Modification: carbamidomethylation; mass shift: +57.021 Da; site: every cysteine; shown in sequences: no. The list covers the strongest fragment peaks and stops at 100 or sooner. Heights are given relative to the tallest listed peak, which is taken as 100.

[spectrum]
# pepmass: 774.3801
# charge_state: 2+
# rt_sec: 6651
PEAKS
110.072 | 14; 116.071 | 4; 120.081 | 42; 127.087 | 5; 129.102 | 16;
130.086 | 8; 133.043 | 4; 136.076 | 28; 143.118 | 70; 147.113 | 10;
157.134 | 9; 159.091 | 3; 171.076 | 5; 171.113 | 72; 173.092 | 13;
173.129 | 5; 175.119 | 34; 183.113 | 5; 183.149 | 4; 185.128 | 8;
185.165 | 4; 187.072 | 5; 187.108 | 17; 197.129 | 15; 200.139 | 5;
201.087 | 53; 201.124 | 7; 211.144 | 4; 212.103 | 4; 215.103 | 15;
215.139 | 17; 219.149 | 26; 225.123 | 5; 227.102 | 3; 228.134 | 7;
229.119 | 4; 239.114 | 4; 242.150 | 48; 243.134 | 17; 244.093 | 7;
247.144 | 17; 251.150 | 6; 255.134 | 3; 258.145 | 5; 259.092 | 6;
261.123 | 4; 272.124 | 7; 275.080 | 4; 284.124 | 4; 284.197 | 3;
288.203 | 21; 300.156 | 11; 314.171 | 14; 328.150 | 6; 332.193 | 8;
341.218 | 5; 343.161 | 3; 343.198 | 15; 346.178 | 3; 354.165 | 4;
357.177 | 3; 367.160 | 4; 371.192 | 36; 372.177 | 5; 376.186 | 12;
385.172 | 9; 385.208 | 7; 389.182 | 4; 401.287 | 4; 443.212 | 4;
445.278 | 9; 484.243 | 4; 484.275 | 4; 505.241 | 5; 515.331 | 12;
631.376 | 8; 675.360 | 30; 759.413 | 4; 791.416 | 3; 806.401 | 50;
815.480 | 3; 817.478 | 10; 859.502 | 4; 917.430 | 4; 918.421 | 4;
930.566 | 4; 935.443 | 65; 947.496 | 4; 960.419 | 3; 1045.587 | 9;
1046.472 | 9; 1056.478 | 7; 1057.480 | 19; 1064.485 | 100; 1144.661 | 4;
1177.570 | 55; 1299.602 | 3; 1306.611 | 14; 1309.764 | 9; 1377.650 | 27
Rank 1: AVAEIEEMCNILR
Match probability: 99%
Modifications: only the fixed ones
Elemental formula: C64H110N18O22S2
Error: -1.7 ppm
Backbone bonds with an ion: 11 of 12
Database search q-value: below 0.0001
Residues whose order the peaks leave open: A1-V2
Peak identities: 175.12 = y(1) | 288.20 = y(2) | 401.29 = y(3) | 515.33 = y(4) | 675.36 = y(5) | 806.40 = y(6) | 935.44 = y(7) | 1064.49 = y(8) | 1177.57 = y(9) | 1306.61 = y(10) | 1377.65 = y(11) | 171.11 = b(2) | 242.15 = b(3) | 371.19 = b(4) | 484.28 = b(5) | 917.43 = y(7)-H2O | 918.42 = y(7)-NH3 | 1046.47 = y(8)-H2O | 143.12 = a(2) | 343.20 = a(4) | 173.09 = int(AE-CO) | 200.14 = int(NI-CO) | 201.09 = int(AE) | 215.14 = int(EI-CO) | 225.12 = int(EI-H2O) | 228.13 = int(NI) | 243.13 = int(EI) | 259.09 = int(EE) | 275.08 = int(CN) | 300.16 = int(VAE) | 314.17 = int(AEI) | 341.22 = int(NIL) | 354.17 = int(EIE-H2O) | 372.18 = int(EIE) | 443.21 = int(AEIE) | 133.04 = immonium C(cam)

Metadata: Derived from Dicentrarchus labrax. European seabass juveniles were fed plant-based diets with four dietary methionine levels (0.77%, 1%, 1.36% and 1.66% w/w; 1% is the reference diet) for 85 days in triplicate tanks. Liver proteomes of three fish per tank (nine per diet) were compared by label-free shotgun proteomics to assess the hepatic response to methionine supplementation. The sample: material: liver; time: 85 days of feeding. Cleavage enzyme: trypsin. Run on Q Exactive.